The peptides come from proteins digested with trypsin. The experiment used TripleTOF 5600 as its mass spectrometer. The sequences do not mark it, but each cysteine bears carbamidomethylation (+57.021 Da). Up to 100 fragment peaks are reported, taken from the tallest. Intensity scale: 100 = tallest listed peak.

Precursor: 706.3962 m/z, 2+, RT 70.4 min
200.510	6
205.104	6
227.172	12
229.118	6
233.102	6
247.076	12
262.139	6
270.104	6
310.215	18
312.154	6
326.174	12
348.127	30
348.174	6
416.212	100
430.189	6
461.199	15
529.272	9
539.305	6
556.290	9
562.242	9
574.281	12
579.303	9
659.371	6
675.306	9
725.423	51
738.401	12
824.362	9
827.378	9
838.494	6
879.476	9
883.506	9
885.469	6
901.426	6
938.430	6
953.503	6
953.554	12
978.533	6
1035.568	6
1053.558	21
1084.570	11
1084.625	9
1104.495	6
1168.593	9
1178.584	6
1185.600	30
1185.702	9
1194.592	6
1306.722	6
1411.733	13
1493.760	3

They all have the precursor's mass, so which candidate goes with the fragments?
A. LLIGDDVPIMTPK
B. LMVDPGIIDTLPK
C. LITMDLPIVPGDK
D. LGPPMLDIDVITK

Answer: C

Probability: 0.99
Matched peaks: b(2) at 227.172, DL internal at 229.118, y(2) at 262.139, PGD internal at 270.104, b(3)-H2O at 310.215, y(4) at 416.212, ITMD internal at 461.199, b(5)-H2O at 556.290, b(5) at 574.281, y(7) at 725.423, y(8) at 838.494, b(8)-H2O at 879.476, y(9) at 953.503, y(10) at 1084.570, y(11)-NH3 at 1168.593, y(11) at 1185.600